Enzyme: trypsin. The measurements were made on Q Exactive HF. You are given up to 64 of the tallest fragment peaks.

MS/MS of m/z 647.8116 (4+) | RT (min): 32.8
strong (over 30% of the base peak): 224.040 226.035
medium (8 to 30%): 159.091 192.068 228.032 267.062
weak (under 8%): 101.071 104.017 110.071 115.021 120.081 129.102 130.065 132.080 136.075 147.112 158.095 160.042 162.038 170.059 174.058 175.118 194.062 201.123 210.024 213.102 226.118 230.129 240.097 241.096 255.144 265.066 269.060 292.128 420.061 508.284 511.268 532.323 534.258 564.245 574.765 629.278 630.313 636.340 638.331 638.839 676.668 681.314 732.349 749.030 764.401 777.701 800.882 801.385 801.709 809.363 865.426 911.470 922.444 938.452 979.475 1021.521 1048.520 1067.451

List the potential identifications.
WASSEALDKHNETAHFQQFVSR
Assignment confidence: confident, 99%

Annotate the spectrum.
| m/z | ion |
|---|---|
| 175.118 | y1 +R |
| 508.284 | y4 +FVS |
| 636.340 | y5 +Q |
| 764.401 | y6 +Q |
| 911.470 | y7 +F |
| 1048.520 | y8 +H |
| 732.349 | y12 2+ |
| 800.882 | y13 2+ +H |
| 534.258 | y13 3+ |
| 922.444 | y15 2+ +DK |
| 676.668 | y17 3+ +AL |
| 777.701 | y20 3+ +SSE |
| 801.385 | y21 3+ +A |
| 158.095 | y1-NH3 |
| 230.129 | a2 |
| 101.071 | immonium Q |
| 110.071 | immonium H |
| 120.081 | immonium F |
| 159.091 | immonium W |

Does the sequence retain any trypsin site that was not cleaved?
The peptide has 1, after K9.

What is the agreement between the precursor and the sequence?
The computed m/z is 647.8124; the error is therefore -1.2 ppm.

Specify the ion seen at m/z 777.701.
The ion y20 3+ accounts for m/z 777.701: the last 20 residues (SSEALDKHNETAHFQQFVSR), charge 3+.

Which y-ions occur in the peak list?
y1, y4, y5, y6, y7, y8, y12, y13, y15, y17, y20 and y21.